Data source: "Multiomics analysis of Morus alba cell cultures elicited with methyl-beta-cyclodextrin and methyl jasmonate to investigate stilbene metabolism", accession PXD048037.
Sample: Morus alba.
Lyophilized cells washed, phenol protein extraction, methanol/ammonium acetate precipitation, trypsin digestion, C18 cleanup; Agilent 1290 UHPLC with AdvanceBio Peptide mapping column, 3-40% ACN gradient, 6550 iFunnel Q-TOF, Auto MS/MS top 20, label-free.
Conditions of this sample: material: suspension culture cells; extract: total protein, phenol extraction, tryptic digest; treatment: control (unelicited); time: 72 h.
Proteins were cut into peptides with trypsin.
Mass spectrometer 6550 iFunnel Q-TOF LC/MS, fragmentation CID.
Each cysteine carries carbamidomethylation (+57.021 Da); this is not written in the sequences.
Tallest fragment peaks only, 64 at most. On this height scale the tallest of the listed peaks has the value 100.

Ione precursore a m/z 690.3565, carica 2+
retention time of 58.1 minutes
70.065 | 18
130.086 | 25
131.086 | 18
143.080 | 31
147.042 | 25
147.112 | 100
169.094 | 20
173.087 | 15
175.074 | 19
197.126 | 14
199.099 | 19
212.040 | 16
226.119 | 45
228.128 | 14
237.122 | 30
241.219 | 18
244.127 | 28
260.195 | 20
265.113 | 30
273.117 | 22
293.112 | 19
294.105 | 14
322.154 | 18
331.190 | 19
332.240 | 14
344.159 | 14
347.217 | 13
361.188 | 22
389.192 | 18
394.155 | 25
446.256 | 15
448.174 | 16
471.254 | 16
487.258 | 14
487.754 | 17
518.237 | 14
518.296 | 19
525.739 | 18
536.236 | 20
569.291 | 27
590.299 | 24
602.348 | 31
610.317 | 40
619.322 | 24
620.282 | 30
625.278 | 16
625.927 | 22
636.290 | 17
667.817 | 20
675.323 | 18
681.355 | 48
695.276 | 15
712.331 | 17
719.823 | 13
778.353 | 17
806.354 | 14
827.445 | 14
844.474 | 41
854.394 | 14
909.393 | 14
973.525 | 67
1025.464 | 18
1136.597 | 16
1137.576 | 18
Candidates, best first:
  AATYEEIK[+27.9949]DAIK (confidence 90%)
Elemental formula: C61H98N14O22 | Theoretical neutral mass: 1378.6980 Da | Matched intensity: 42% | Precursor neutral mass: 1378.698 Da | Residues the ladder does not order: E6-I7, D9-A10
Peak labels:
70.065 | 18 "?"
130.086 | 25 "y1-NH3"
131.086 | 18 "?"
143.080 | 31 "b2"
147.042 | 25 "?"
147.112 | 100 "y1"
169.094 | 20 "?"
173.087 | 15 "?"
175.074 | 19 "?"
197.126 | 14 "?"
199.099 | 19 "?"
212.040 | 16 "?"
226.119 | 45 "b3-H2O"
228.128 | 14 "?"
237.122 | 30 "?"
241.219 | 18 "?"
244.127 | 28 "b3"
260.195 | 20 "y2"
265.113 | 30 "?"
273.117 | 22 "?"
293.112 | 19 "int YE"
294.105 | 14 "?"
322.154 | 18 "?"
331.190 | 19 "?"
332.240 | 14 "?"
344.159 | 14 "?"
347.217 | 13 "?"
361.188 | 22 "?"
389.192 | 18 "?"
394.155 | 25 "?"
446.256 | 15 "y4"
448.174 | 16 "?"
471.254 | 16 "?"
487.258 | 14 "y8++"
487.754 | 17 "?"
518.237 | 14 "?"
518.296 | 19 "?"
525.739 | 18 "?"
536.236 | 20 "b5"
569.291 | 27 "?"
590.299 | 24 "?"
602.348 | 31 "y5"
610.317 | 40 "y10-H2O++"
619.322 | 24 "y10++"
620.282 | 30 "?"
625.278 | 16 "?"
625.927 | 22 "?"
636.290 | 17 "?"
667.817 | 20 "?"
675.323 | 18 "?"
681.355 | 48 "precursor-H2O++"
695.276 | 15 "?"
712.331 | 17 "?"
719.823 | 13 "?"
778.353 | 17 "b7"
806.354 | 14 "?"
827.445 | 14 "y7-NH3"
844.474 | 41 "y7"
854.394 | 14 "?"
909.393 | 14 "?"
973.525 | 67 "y8"
1025.464 | 18 "?"
1136.597 | 16 "y9"
1137.576 | 18 "?"